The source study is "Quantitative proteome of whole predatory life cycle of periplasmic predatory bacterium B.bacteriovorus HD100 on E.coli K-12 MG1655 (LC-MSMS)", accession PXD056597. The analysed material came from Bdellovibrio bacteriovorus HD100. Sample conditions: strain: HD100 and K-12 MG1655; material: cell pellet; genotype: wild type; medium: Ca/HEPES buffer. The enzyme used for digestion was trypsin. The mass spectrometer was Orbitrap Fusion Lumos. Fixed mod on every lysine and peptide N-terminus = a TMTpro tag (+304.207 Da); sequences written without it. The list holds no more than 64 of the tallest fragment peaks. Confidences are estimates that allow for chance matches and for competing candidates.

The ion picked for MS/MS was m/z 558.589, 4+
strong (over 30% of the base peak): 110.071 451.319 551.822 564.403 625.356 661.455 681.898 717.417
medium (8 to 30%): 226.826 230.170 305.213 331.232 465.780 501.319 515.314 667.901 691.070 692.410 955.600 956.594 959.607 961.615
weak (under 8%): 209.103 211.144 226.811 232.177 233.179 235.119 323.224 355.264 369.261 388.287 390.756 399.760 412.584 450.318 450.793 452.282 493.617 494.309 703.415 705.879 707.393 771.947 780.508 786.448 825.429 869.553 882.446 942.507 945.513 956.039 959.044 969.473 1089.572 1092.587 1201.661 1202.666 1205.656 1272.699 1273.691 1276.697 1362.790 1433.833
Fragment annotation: 110.071 (Imm-H); 209.103 (internal-AH); 211.144 (internal-PI); 235.119 (internal-HP); 305.213 (cleaved tag); 331.232 (y3++); 369.261 (b1++); 399.760 (y4++); 450.793 (b2++); 451.319 (y1); 494.309 (b3++); 551.822 (b4++); 564.403 (y2); 625.356 (b5++); 661.455 (y3); 681.898 (b6++); 717.417 (b7++); 780.508 (y4-H2O); 869.553 (y5); 959.607 (a3); 1362.790 (b6); 1433.833 (b7)
Plausible peptides:
1. KYSDFIAHPIK (confidence 99%)
Monoisotopic mass: 2230.3296 Da
Explained intensity: 71%
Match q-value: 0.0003
Protein: Chaperone protein HtpG (htpG, P61184)
Organism: Bdellovibrio bacteriovorus
Measured neutral mass: 2230.327 Da
Residues the ladder does not order: none